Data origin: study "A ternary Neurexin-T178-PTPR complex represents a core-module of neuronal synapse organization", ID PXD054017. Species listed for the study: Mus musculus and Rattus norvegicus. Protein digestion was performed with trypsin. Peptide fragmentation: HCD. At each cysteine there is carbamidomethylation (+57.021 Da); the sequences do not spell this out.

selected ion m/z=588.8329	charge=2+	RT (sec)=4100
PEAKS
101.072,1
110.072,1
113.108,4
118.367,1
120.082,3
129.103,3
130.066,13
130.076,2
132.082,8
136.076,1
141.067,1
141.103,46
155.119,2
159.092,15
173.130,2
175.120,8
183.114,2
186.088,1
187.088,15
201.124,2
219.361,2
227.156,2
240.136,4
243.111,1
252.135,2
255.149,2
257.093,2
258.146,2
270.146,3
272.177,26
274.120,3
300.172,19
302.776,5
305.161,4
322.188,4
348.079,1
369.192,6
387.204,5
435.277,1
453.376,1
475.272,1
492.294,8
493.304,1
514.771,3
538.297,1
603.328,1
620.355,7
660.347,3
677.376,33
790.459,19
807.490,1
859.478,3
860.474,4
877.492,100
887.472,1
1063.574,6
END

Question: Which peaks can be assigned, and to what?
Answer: 175.12 (y1 +R), 322.19 (y2 +F), 435.28 (y3 +I), 492.29 (y4 +G), 620.36 (y5 +Q), 677.38 (y6 +G), 790.46 (y7 +L), 877.49 (y8 +S), 1063.57 (y9 +W), 300.17 (b2 +LW), 387.20 (b3 +S), 305.16 (y2-17), 475.27 (y4-17), 603.33 (y5-17), 660.35 (y6-17), 859.48 (y8-18), 860.47 (y8-17), 369.19 (b3-18), 272.18 (a2), 173.13 (int. SL-28), 183.11 (int. SL-18), 186.09 (int. GQ), 201.12 (int. SL), 240.14 (int. SLG-18), 243.11 (int. GQG), 258.15 (int. SLG), 274.12 (int. WS), 101.07 (immonium Q), 120.08 (immonium F), 159.09 (immonium W)

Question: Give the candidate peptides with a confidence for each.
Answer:
#1 LWSLGQGIFR | confident

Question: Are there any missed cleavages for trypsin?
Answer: No.

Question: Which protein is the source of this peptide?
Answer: Reticulon-4 receptor-like 1 (Rtn4rl1, Q8K0S5, Mus musculus), residues 185 to 194 (shared; other genes: 1).

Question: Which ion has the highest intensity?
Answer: The peak at m/z 877.492 belongs to y8, i.e. the last 8 residues (SLGQGIFR), charge 1+.

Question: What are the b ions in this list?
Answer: b2 and b3.